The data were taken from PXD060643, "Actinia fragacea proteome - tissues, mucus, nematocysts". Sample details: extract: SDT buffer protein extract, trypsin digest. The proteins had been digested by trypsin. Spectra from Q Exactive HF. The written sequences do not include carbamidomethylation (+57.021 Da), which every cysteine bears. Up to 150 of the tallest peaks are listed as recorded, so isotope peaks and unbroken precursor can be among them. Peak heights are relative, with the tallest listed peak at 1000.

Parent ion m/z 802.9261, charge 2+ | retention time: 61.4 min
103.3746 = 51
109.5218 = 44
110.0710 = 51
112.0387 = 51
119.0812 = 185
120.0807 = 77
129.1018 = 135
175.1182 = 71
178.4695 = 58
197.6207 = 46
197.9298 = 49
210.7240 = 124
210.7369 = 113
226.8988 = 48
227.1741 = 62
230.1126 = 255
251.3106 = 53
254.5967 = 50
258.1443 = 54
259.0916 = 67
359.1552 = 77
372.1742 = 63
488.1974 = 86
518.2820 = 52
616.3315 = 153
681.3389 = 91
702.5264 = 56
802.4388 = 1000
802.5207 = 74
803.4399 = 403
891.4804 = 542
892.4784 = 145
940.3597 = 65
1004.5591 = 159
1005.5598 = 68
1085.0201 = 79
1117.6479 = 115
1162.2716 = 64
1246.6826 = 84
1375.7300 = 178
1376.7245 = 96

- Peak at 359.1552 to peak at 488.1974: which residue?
  The two peaks differ by 129.0422; this matches glutamate (E), residue mass 129.0426.

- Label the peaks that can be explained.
  - y4+, 518.2820
- y5+, 681.3389
- y7+, 891.4804
- y8+, 1004.5591
- y9+, 1117.6479
- y10+, 1246.6826
- y11+, 1375.7300
- b2+, 230.1126
- b3+, 359.1552
- b4+, 488.1974
- y1-H2O+, 129.1018
- y2-H2O+, 258.1443
- int. LL, 227.1741
- int. EE, 259.0916
- int. EEL, 372.1742
- int. PIYLE, 616.3315
- y7+ M+1, 892.4784
- y8+ M+1, 1005.5598
- y11+ M+1, 1376.7245

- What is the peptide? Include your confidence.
  TQEELLPIYLEEK
How sure: 99%

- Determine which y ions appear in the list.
  y4, y5, y7, y8, y9, y10 and y11.